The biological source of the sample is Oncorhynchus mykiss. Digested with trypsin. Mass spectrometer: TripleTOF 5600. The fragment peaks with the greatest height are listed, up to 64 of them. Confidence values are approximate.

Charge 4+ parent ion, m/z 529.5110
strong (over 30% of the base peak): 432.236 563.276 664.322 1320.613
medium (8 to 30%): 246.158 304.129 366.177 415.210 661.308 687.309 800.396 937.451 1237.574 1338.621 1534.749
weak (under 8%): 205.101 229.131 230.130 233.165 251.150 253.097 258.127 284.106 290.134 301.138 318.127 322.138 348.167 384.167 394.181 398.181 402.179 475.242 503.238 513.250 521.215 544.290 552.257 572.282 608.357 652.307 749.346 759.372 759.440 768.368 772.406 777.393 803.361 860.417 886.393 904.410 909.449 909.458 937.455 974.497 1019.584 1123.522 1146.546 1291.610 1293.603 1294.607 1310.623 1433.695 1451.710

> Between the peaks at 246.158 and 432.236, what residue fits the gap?
Measured gap 186.078 versus residue mass 186.079: a match to tryptophan (W).

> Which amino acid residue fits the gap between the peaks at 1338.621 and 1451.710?
The interval measures 113.089 and matches leucine or isoleucine (L/I), residue mass 113.084.

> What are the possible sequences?
SSFLHDIHWNTLTMWAR
Confidence: high

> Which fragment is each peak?
229.13 = y2-NH3, 246.16 = y2, 251.15 = LH internal, 290.13 = MW-CO internal, 304.13 = b3-H2O, 318.13 = MW internal, 322.14 = b3, 366.18 = LHD internal, 384.17 = WNT-H2O internal, 402.18 = WNT internal, 415.21 = y3-NH3, 432.24 = y3, 503.24 = HDIH internal, 544.29 = a5, 552.26 = DIHW internal, 563.28 = y4, 572.28 = b5, 661.31 = b11-NH3++, 664.32 = y5, 687.31 = b6, 768.37 = b13-NH3++, 800.40 = b7, 909.46 = a8, 937.45 = b8, 974.50 = y8-H2O, 1123.52 = b9, 1237.57 = b10, 1310.62 = a11, 1320.61 = b11-H2O, 1338.62 = b11, 1433.70 = b12-H2O, 1451.71 = b12, 1534.75 = b13-H2O

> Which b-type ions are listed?
b3, b5, b6, b7, b8, b9, b10, b11 and b12.